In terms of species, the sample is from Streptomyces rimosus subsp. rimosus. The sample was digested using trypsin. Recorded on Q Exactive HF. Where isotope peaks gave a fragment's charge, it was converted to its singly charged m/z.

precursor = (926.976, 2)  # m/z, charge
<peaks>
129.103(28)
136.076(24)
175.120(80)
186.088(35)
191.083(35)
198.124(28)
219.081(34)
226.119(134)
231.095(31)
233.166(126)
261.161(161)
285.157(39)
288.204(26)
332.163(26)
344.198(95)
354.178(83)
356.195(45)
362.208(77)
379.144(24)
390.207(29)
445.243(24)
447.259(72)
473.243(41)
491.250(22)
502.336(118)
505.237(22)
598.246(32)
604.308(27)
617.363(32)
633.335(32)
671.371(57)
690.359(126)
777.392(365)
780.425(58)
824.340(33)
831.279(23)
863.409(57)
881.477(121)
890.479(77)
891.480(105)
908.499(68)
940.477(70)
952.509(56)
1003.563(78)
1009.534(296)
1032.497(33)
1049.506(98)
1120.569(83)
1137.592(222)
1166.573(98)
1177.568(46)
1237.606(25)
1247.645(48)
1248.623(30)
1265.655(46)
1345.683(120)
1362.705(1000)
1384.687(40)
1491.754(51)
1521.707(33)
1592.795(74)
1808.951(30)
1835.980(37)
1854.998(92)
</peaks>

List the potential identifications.
1) IFTEPQQGATYDTLLR 0.99

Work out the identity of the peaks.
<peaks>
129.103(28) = ?
136.076(24) = imm. Y
175.120(80) = y1+
186.088(35) = QG internal
191.083(35) = ?
198.124(28) = PQ-CO internal
219.081(34) = ?
226.119(134) = PQ internal
231.095(31) = ?
233.166(126) = a2+
261.161(161) = b2+
285.157(39) = ?
288.204(26) = y2+
332.163(26) = ?
344.198(95) = b3-H2O+
354.178(83) = PQQ internal
356.195(45) = ?
362.208(77) = b3+
379.144(24) = ?
390.207(29) = ?
445.243(24) = ?
447.259(72) = ?
473.243(41) = b4-H2O+
491.250(22) = b4+
502.336(118) = y4+
505.237(22) = ?
598.246(32) = ?
604.308(27) = ?
617.363(32) = y5+
633.335(32) = y11++
671.371(57) = ?
690.359(126) = ?
777.392(365) = ?
780.425(58) = y6+
824.340(33) = ?
831.279(23) = ?
863.409(57) = ?
881.477(121) = y7+
890.479(77) = ?
891.480(105) = ?
908.499(68) = ?
940.477(70) = ?
952.509(56) = y8+
1003.563(78) = ?
1009.534(296) = y9+
1032.497(33) = ?
1049.506(98) = ?
1120.569(83) = y10-NH3+
1137.592(222) = y10+
1166.573(98) = ?
1177.568(46) = ?
1237.606(25) = ?
1247.645(48) = y11-H2O+
1248.623(30) = y11-NH3+
1265.655(46) = y11+
1345.683(120) = y12-NH3+
1362.705(1000) = y12+
1384.687(40) = ?
1491.754(51) = y13+
1521.707(33) = ?
1592.795(74) = y14+
1808.951(30) = ?
1835.980(37) = ?
1854.998(92) = ?
</peaks>